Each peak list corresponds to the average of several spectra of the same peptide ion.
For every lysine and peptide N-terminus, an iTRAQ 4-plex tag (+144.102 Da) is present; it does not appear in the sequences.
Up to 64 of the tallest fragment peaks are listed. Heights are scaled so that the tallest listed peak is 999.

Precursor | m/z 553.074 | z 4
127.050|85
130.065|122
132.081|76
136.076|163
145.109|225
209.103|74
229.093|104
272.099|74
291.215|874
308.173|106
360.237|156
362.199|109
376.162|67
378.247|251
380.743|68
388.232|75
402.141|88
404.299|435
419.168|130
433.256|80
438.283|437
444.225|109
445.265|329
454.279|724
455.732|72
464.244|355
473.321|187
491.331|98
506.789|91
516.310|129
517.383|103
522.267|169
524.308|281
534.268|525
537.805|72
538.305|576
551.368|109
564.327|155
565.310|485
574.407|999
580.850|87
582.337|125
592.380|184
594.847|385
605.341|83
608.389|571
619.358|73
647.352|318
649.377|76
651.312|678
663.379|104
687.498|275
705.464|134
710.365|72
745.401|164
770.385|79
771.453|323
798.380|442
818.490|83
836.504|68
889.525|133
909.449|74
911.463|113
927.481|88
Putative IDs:
  LKTEEWLHLYGLFK - 0.99
Mods: only the fixed ones; Formula: C99[13C]9H165N22[15N]3O24; Intensity explained: 30%; Stretches of unproven order: L1-E4
Assigned peaks: y(1) (291.215) | b(6)(2+) (538.305) | y(4) (608.389) | y(2) (438.283) | b(7)(2+) (594.847) | b(5)(2+) (445.265) | y(5) (771.453) | cleaved tag (145.109) | immonium Y (136.076) | b(5) (889.525) | y(3) (551.368) | b(8)(2+) (663.379) | b(4)(2+) (380.743)

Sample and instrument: Sampled organism(s): Plasmodium falciparum. Precursors were fragmented using HCD.